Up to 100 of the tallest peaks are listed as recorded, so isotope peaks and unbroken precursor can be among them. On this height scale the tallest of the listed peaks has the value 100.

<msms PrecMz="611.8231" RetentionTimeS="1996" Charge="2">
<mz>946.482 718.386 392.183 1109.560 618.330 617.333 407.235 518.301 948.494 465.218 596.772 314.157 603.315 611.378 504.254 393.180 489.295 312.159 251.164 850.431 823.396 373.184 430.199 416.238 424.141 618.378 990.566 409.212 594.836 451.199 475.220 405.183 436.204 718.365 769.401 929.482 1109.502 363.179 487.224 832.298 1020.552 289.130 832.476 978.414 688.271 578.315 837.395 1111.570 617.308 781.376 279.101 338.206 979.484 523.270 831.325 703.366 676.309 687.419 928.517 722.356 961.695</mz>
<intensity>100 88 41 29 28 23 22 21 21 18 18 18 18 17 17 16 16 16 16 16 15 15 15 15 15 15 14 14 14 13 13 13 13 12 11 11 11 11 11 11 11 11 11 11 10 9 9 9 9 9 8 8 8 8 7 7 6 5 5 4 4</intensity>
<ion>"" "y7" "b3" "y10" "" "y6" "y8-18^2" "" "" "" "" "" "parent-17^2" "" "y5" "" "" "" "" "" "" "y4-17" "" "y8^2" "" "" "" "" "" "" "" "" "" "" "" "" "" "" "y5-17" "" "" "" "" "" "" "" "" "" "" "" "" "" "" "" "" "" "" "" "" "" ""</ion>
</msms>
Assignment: IYDLTLNASGR
Posterior probability: 99%
Modifications: none
Molecular formula: C53H87N15O18
Mass error: -3.0 ppm
Bond coverage: 5 of 10

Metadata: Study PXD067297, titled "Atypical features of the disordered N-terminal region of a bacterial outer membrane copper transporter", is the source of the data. Sample source (organism): Caulobacter vibrioides NA1000. Experimental condition: strain: NA1000; medium: PYE. For digestion, trypsin was used. Mass spectrometer: timsTOF Pro.